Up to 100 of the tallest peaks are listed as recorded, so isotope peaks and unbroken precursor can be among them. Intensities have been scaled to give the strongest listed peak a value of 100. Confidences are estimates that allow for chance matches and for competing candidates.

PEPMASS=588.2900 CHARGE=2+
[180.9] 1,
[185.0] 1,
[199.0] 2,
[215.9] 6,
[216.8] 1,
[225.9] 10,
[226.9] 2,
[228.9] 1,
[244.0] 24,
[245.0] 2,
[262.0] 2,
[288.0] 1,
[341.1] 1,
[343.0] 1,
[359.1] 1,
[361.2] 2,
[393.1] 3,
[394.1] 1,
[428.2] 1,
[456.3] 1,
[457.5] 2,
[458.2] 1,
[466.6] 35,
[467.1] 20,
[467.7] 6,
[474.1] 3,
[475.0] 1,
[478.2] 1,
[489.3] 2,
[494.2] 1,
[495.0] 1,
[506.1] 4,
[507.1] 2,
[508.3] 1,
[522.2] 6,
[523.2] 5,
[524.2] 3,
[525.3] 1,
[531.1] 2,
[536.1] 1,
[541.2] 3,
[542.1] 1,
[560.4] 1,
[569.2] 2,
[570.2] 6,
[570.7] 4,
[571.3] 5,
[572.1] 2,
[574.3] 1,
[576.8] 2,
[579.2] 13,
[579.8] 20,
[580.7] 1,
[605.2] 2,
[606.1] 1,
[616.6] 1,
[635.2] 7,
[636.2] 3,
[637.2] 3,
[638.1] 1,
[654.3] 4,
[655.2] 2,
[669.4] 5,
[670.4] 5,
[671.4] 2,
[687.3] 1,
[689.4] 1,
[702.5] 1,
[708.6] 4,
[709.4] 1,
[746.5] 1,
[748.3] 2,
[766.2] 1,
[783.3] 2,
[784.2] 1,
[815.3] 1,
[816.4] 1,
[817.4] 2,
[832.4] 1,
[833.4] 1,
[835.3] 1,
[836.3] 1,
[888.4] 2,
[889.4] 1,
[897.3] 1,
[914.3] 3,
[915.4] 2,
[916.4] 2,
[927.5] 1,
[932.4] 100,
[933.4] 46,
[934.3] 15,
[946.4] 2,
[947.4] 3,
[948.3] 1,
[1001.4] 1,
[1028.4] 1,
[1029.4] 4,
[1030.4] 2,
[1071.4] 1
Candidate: NEPSILEMSR
Certainty: near certain, 99%
Mods: none | Elemental formula: C48H82N14O18S | Precursor error: +0.2 ppm | Backbone bonds with an ion: 5 of 9 | Protein's organism: Homo sapiens | Neutral mass: 1174.565 Da
Peaks accounted for:
215.9: a2
225.9: b2-H2O
244.0: b2
393.1: y3
394.1: y3 isotope
466.6: y8++
522.2: y4
541.2: b5
542.1: b5 isotope
579.2: precursor-H2O++
635.2: y5
654.3: b6
655.2: b6 isotope
783.3: b7
784.2: b7 isotope
914.3: b8
932.4: y8
933.4: y8 isotope

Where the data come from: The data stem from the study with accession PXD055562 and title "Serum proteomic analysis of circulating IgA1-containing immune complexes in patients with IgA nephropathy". Source organism: Homo sapiens. The sample was digested using trypsin. Instrument: LTQ Orbitrap Velos. The fragment scans are low resolution (about ±0.5 m/z).